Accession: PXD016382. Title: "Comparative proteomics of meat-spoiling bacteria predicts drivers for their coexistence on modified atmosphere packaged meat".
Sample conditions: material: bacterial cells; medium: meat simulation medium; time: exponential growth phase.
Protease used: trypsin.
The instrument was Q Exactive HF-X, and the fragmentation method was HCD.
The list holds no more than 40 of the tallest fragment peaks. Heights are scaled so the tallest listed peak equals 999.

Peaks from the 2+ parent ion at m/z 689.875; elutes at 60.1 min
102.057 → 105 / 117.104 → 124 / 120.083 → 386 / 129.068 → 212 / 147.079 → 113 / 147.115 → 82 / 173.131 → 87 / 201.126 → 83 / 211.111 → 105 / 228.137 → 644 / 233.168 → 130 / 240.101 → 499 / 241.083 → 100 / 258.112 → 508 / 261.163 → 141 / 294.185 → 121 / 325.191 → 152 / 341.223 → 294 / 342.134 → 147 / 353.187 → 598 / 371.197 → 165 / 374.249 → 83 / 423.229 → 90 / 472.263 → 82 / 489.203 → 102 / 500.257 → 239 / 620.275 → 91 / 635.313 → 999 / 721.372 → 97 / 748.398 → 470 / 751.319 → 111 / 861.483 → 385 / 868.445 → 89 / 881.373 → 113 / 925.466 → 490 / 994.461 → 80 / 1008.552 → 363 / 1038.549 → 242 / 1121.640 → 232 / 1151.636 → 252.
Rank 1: EQLFLLPDEFK, probability 99%
Modifications: none
Monoisotopic mass: 1377.7180 Da
Matched intensity: 63%
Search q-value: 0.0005
Source protein: ABC transporter ATP-binding protein (BTBSAS_40018, A0A1D2K9G5)
Residues: 72-82
Residues whose order the peaks leave open: E1-Q2, P7-D8
Peak identities:
102.057 → 105 "a1" / 117.104 → 124 "none" / 120.083 → 386 "imm F" / 129.068 → 212 "none" / 147.079 → 113 "none" / 147.115 → 82 "y1" / 173.131 → 87 "none" / 201.126 → 83 "none" / 211.111 → 105 "none" / 228.137 → 644 "none" / 233.168 → 130 "LF-CO internal" / 240.101 → 499 "b2-H2O" / 241.083 → 100 "b2-NH3" / 258.112 → 508 "b2" / 261.163 → 141 "LF internal" / 294.185 → 121 "y2" / 325.191 → 152 "none" / 341.223 → 294 "none" / 342.134 → 147 "PDE internal" / 353.187 → 598 "b3-H2O" / 371.197 → 165 "b3" / 374.249 → 83 "LFL internal" / 423.229 → 90 "y3" / 472.263 → 82 "none" / 489.203 → 102 "PDEF internal" / 500.257 → 239 "b4-H2O" / 620.275 → 91 "none" / 635.313 → 999 "y5" / 721.372 → 97 "none" / 748.398 → 470 "y6" / 751.319 → 111 "none" / 861.483 → 385 "y7" / 868.445 → 89 "none" / 881.373 → 113 "none" / 925.466 → 490 "none" / 994.461 → 80 "none" / 1008.552 → 363 "y8" / 1038.549 → 242 "none" / 1121.640 → 232 "y9" / 1151.636 → 252 "none".